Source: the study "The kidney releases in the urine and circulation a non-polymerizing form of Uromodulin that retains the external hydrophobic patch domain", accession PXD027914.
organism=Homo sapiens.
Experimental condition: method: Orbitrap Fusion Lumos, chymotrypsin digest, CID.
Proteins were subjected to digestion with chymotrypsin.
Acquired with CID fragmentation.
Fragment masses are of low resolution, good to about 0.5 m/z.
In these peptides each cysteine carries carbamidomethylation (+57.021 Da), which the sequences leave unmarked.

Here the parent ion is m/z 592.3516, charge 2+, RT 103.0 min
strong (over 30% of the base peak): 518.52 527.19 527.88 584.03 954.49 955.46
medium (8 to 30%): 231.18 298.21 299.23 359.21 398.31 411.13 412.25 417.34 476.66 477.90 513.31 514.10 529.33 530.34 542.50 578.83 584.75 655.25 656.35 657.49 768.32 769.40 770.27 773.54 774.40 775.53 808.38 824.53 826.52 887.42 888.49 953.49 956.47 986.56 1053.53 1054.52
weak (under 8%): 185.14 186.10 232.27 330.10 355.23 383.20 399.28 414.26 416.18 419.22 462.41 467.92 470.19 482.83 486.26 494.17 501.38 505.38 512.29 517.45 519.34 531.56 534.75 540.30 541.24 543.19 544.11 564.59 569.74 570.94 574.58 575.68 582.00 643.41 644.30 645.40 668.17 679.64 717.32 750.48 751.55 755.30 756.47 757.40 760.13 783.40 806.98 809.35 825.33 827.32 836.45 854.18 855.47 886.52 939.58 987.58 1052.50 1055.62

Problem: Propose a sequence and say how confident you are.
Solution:
* TPVIEDIGKVL	confident

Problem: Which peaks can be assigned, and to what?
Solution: 527.19 [b10++], 655.25 [b6], 529.33 [y5], 953.49 [b9], 231.18 [y2], 773.54 [y7], 298.21 [b3], 768.32 [b7], 411.13 [b4], 359.21 [y3], 398.31 [y4-H2O], 886.52 [y8], 416.18 [y4], 540.30 [b5], 755.30 [y7-H2O], 644.30 [y6], 1052.50 [b10], 750.48 [b7-H2O], 383.20 [a4]